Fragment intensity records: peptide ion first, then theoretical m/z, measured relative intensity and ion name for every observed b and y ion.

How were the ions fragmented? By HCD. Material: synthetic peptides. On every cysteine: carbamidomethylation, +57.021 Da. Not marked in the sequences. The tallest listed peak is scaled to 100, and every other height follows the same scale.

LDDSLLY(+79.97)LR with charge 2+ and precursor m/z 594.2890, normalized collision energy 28
175.1190 7 y1
229.1183 27 b2
288.2030 11 y2
344.1452 17 b3
379.2040 1 y5++
431.1772 16 b4
480.2335 1 y7++
531.2327 47 y3
544.2613 7 b5
644.3167 100 y4
657.3454 1 b6
757.4008 42 y5
844.4329 37 y6
900.3751 1 b7
959.4598 66 y7
1074.4867 42 y8

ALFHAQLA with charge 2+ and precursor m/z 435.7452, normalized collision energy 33
185.1284 27 b2
203.1390 30 y2
332.1969 2 b3
334.6794 3 b6++
469.2558 45 b4
539.2936 5 y5
540.2929 68 b5
668.3515 100 b6
686.3621 11 y6
781.4355 8 b7
799.4461 4 y7

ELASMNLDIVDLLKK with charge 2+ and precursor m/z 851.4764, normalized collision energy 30
147.1128 20 y1
243.1339 41 b2
314.1711 23 b3
401.2031 21 b4
532.2435 13 b5
651.3785 6 y11++
694.8945 7 y12++
1170.7092 100 y10
1301.7498 38 y11
1388.7817 48 y12
1459.8188 27 y13

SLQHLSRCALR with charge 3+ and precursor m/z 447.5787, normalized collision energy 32
175.1190 18 y1
201.1234 8 b2
329.1819 2 b3
338.1896 11 y5++
359.2401 1 y3
381.7056 17 y6++
438.2476 31 y7++
466.2408 2 b4
506.7771 76 y8++
519.2708 4 y4
527.2665 8 b9++
570.8064 100 y9++
579.3250 22 b5
627.3484 7 y10++
762.4039 2 y6

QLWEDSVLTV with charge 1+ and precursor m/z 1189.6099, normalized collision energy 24
557.2719 13 b4
672.2988 25 b5
759.3308 16 b6
858.3992 80 b7
948.4673 15 y8
971.4833 100 b8
1072.5310 44 b9

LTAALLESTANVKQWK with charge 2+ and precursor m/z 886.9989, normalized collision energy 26
147.1128 15 y1
215.1390 3 b2
286.1761 6 b3
333.1921 29 y2
357.2133 59 b4
461.2507 26 y3
470.2973 62 b5
583.3813 24 b6
589.3456 35 y4
652.3539 12 y11++
688.4141 9 y5
708.8959 18 y12++
712.4240 21 b7
744.4145 24 y13++
779.9330 38 y14++
802.4570 24 y6
830.4568 18 y15++
873.4941 26 y7
974.5418 29 y8
1061.5739 82 y9
1085.5837 3 b11
1184.6521 15 b12
1190.6165 100 y10
1303.7004 79 y11
1416.7845 24 y12
1440.8057 12 b14

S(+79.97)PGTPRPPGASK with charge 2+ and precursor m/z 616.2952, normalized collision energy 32
147.1128 10 y1
234.1448 13 y2
265.0584 4 b2
305.1819 1 y3
322.0799 3 b3
405.2350 9 y8++
423.1275 5 b4
455.7589 31 y9++
459.2562 3 y5
484.2696 23 y10++
532.7960 100 y11++
556.3090 18 y6
676.2814 3 b6
712.4100 2 y7
809.4628 74 y8
910.5105 55 y9
967.5320 12 y10
998.4455 2 b10
1064.5847 1 y11

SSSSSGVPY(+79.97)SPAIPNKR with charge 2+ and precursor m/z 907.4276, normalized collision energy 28
175.0713 1 b2
175.1190 3 y1
303.2139 1 y2
493.1889 6 b6
514.3096 44 y4
592.2573 11 b7
611.8026 51 y10++
627.3937 7 y5
661.3369 4 y11++
689.8476 2 y12++
698.4308 1 y6
733.3636 2 y13++
776.8796 1 y14++
795.4835 12 y7
820.3956 2 y15++
882.5156 7 y8
1019.3718 2 b10
1125.5453 3 y9
1187.4617 1 b12
1222.5980 100 y10
1300.5457 4 b13
1321.6664 2 y11
1378.6879 4 y12
1465.7198 1 y13

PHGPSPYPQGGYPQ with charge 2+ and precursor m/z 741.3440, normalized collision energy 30
147.0764 8 y1
235.1190 4 b2
244.1292 100 y2
407.1925 4 y3
476.2252 3 b5
538.2514 5 b11++
619.7831 4 b12++
668.3094 3 b13++
736.3413 13 b7
746.3468 7 y7
961.4526 5 b9
1018.4741 2 b10
1075.4956 7 b11
1238.5588 53 b12

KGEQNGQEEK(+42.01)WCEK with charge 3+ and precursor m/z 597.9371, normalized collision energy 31
147.1128 18 y1
186.1237 4 b2
276.1554 25 y2
307.6483 8 b6++
315.1663 7 b3
396.6891 7 y5++
436.1860 58 y3
443.2249 16 b4
557.2678 8 b5
614.2892 21 b6
622.2654 100 y4
742.3478 32 b7
792.3709 56 y5
871.3904 16 b8
921.4135 44 y6
1000.4330 10 b9
1050.4561 33 y7